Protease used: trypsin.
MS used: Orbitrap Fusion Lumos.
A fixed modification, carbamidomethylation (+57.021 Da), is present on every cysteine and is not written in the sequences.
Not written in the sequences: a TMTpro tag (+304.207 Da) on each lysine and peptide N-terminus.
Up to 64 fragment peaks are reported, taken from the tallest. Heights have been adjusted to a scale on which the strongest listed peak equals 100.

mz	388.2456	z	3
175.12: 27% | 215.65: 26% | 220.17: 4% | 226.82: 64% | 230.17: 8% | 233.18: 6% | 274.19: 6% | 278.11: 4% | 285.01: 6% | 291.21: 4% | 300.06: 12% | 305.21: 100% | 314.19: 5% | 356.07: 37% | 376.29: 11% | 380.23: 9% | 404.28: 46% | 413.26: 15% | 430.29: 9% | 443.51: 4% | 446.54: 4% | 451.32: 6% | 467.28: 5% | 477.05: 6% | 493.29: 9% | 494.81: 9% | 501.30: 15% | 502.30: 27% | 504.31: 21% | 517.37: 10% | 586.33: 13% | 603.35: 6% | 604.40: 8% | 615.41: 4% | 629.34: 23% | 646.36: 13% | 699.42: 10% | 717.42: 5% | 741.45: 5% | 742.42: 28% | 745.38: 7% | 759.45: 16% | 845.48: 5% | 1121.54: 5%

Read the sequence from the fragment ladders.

Precursor neutral mass is 1161.715 Da (m/z 388.2456, charge state 3+).

y ladder, starting at 19.018 for water plus a proton, read from the C-terminus:
y1 175.12: +156.10 = R
y3 430.29: +255.17 = perhaps R + V (order unknown)
y5 646.36: +216.07 = perhaps D + T, or E + S (order unknown)
y6 759.45: +113.09 = L/I
MH+ minus the last y ion: 403.27 = V with the terminal +304.21

The b ions, taken from the N-terminus, build up from a proton (1.007):
b1 404.28: +403.27 = V with the terminal +304.21
b2 517.37: +113.09 = L/I
b3 604.40: +87.03 = S

Between the cleavages of b 604.40 and y 430.29, by the precursor mass: 129.04 = E

Result: VLSE(255.17 Da)R, incomplete where a mass is shown. L stands for leucine or isoleucine, which have the same mass.

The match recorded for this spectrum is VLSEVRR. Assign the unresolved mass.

255.17 = VR (calculated 255.170)
Calculated mass 1161.715 Da; observed 1161.715 Da.

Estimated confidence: 95%
Fragment ions: [(175.12, "y1"), (215.65, "y3^2+"), (305.21, "whole tag"), (314.19, "y2-NH3"), (376.29, "a1"), (380.23, "y6^2+"), (404.28, "b1"), (413.26, "y3-NH3"), (430.29, "y3"), (494.81, "b6^2+"), (517.37, "b2"), (604.40, "b3"), (629.34, "y5-NH3"), (646.36, "y5"), (742.42, "y6-NH3"), (759.45, "y6")]